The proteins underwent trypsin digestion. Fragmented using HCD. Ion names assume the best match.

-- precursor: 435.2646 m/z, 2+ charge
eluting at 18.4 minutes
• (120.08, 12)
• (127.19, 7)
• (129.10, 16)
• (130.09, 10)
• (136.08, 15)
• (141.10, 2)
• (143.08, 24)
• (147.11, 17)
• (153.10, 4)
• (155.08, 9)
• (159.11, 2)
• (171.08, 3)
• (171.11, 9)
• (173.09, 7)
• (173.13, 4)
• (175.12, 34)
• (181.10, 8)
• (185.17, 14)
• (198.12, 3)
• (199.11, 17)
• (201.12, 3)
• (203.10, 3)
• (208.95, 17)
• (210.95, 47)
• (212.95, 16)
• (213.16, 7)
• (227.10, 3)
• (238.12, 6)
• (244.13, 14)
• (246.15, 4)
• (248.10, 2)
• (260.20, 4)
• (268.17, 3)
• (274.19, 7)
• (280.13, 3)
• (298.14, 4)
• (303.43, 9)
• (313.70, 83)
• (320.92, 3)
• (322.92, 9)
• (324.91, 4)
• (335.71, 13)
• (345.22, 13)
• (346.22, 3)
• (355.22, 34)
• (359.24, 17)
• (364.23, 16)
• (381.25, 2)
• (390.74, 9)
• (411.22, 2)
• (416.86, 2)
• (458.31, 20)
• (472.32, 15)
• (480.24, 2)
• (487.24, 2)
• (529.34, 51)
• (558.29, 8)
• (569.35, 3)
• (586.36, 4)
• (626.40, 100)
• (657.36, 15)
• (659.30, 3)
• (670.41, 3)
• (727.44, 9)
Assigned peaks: 171.11 -> internal-AV, 175.12 -> y(1)+, 185.17 -> internal-VL-CO, 213.16 -> internal-VL, 227.10 -> b(2)-NH3+, 244.13 -> b(2)+, 246.15 -> y(2)+, 268.17 -> internal-PAV, 313.70 -> y(6)++, 359.24 -> y(3)+, 381.25 -> internal-PAVL, 458.31 -> y(4)+, 529.34 -> y(5)+, 626.40 -> y(6)+
Possible peptides:
- KDPAVLAR 99%
Molecular formula: C38H68N12O11; Calculated mass: 868.5131 Da; Precursor error: +1.8 ppm; Observed mass: 868.515 Da